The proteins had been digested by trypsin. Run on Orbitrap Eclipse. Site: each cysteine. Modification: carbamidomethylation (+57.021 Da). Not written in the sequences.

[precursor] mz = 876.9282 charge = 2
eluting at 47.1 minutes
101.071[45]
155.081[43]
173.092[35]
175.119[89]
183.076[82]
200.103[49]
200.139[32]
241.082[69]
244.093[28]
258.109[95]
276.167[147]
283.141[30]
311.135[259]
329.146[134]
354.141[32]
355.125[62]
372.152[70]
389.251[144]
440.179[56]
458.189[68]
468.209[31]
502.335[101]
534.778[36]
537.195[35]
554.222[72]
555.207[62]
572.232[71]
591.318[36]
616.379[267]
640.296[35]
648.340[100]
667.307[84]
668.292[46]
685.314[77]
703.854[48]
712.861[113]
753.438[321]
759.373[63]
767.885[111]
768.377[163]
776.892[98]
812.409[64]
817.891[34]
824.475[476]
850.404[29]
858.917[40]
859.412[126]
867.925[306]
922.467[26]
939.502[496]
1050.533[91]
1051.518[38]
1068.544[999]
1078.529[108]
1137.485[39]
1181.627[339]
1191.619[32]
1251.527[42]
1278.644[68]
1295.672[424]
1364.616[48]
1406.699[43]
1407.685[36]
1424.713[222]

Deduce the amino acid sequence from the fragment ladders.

In neutral form, the 2+ precursor at m/z 876.9282 has a mass of 1751.842 Da.

From a start of water plus a proton (19.018), the y ions read from the C-terminal end:
y1 175.119: +156.101 = R
y2 276.167: +101.048 = T
y3 389.251: +113.084 = L/I
y4 502.335: +113.084 = L/I
y5 616.379: +114.044 = N
y6 753.438: +137.059 = H
y7 824.475: +71.037 = A
y8 939.502: +115.027 = D
y9 1068.544: +129.042 = E
y10 1181.627: +113.083 = L/I
y11 1295.672: +114.045 = N
y12 1424.713: +129.041 = E
Difference between MH+ and the last y ion: 328.14 = a gap of unknown composition

Take a proton (1.007) as the start and read the b series from the N-terminus:
b 329.146: +328.139 = a gap of unknown composition
b 458.189: +129.043 = E
b 572.232: +114.043 = N
b 685.314: +113.082 = L/I
b 1137.485: +452.171 = a gap of unknown composition
b 1251.527: +114.042 = N
b 1364.616: +113.089 = L/I
Remainder from the last b ion to MH+ minus water: 370.22 = a gap of unknown composition

Reading, N- to C-terminus: [328.139]ENLEDAHNLLTR (unresolved stretches are given as masses). Leu and Ile weigh the same, so both are written L.

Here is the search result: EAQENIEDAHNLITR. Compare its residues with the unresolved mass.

The gap of 328.139 is EAQ, calculated 328.138.
Total: 1751.844 Da calculated, 1751.842 Da from the precursor.

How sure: near certain
Fragment ions:
* 101.071 = Q immonium
* 173.092 = a2
* 175.119 = y1
* 183.076 = b2-H2O
* 200.103 = int AQ
* 244.093 = int EN
* 258.109 = int QE
* 276.167 = y2
* 311.135 = b3-H2O
* 329.146 = b3
* 354.141 = int QEN-H2O
* 372.152 = int QEN
* 389.251 = y3
* 440.179 = b4-H2O
* 458.189 = b4
* 502.335 = y4
* 534.778 = y9++
* 554.222 = b5-H2O
* 555.207 = b5-NH3
* 572.232 = b5
* 591.318 = y10++
* 616.379 = y5
* 648.340 = y11++
* 667.307 = b6-H2O
* 668.292 = b6-NH3
* 685.314 = b6
* 703.854 = y12-H2O++
* 712.861 = y12++
* 753.438 = y6
* 767.885 = y13-H2O++
* 768.377 = y13-NH3++
* 776.892 = y13++
* 812.409 = y14++
* 824.475 = y7
* 867.925 = p-H2O++
* 922.467 = y8-NH3
* 939.502 = y8
* 1050.533 = y9-H2O
* 1051.518 = y9-NH3
* 1068.544 = y9
* 1137.485 = b10
* 1181.627 = y10
* 1251.527 = b11
* 1278.644 = y11-NH3
* 1295.672 = y11
* 1364.616 = b12
* 1406.699 = y12-H2O
* 1407.685 = y12-NH3
* 1424.713 = y12